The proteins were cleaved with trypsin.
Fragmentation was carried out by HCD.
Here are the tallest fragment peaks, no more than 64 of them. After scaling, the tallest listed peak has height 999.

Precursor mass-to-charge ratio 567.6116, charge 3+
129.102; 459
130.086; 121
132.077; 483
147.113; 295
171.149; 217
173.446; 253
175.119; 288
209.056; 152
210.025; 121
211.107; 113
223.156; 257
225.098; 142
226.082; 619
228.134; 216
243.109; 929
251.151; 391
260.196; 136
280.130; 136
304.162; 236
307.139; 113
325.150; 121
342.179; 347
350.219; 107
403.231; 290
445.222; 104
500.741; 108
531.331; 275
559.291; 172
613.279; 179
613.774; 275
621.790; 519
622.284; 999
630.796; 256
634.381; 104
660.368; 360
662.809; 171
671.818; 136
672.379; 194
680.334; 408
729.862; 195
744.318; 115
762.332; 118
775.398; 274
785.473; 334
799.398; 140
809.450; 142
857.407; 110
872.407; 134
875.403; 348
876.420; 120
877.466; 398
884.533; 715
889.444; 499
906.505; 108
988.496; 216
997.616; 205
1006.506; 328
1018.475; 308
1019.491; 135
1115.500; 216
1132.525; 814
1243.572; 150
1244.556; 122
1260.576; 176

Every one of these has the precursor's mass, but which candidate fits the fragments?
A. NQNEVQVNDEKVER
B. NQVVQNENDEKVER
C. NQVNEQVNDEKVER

B - NQVVQNENDEKVER.

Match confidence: 0.99
Matched peaks: y10-NH3^2 at 622.284 | b2 at 243.109 | y9 at 1132.525 | b2-NH3 at 226.082 | y10-H2O^2 at 621.790 | y7 at 889.444 | y11^2 at 680.334 | y5 at 660.368 | b3 at 342.179 | y8 at 1018.475 | y3 at 403.231 | y1 at 175.119 | y4 at 531.331 | y6 at 775.398 | y10^2 at 630.796 | y2 at 304.162 | internal QV at 228.134 | y9-NH3 at 1115.500 | y12^2 at 729.862 | y10 at 1260.576 | y10-NH3 at 1243.572 | b2-H2O at 225.098 | y11-NH3^2 at 671.818 | y7-NH3 at 872.407 | b3-NH3 at 325.150 | y8-H2O^2 at 500.741 | y7^2 at 445.222
Probable co-eluting peptide: HLVLAGGSKPR/2 at m/z 567.84, with b2 at 251.151 | b3 at 350.219 | y7 at 672.379 | y9 at 884.533 | y10 at 997.616